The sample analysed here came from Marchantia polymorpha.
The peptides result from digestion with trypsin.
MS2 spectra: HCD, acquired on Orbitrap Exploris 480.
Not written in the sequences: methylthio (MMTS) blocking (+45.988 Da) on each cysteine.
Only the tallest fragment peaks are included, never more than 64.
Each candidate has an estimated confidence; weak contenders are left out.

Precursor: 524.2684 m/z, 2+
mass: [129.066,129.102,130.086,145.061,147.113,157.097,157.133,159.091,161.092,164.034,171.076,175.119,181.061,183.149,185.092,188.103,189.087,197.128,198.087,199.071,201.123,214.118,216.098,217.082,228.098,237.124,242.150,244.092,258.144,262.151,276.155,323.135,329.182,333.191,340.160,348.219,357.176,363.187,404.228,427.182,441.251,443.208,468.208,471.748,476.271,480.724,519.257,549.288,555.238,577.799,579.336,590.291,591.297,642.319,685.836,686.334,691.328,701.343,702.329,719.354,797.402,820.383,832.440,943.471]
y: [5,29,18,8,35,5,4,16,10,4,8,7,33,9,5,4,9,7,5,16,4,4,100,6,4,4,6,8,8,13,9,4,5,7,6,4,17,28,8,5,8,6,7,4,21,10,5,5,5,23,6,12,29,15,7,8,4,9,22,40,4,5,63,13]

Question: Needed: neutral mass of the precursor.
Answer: It is 1046.522 Da, since (m/z − 1.00728) × 2 gives that value.

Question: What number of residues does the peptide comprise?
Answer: Length: 9 residues.

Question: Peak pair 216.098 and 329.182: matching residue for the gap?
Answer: The interval measures 113.084 and matches leucine or isoleucine (L/I), residue mass 113.084.

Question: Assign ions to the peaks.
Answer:
- 129.102: y1-H2O
- 130.086: y1-NH3
- 147.113: y1
- 188.103: a2
- 189.087: int. SE-CO
- 198.087: b2-H2O
- 199.071: b2-NH3
- 201.123: int. LS
- 216.098: b2
- 217.082: int. SE
- 242.150: int. QI
- 244.092: int. QD
- 258.144: y2-H2O
- 276.155: y2
- 329.182: b3
- 357.176: int. IQD
- 363.187: y3
- 471.748: y8-H2O 2+
- 476.271: y4
- 555.238: b5-NH3
- 591.297: y5
- 701.343: y6-H2O
- 702.329: y6-NH3
- 719.354: y6
- 832.440: y7
- 943.471: y8-NH3

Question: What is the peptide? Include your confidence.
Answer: SQIQDLSEK
Est. probability: 99%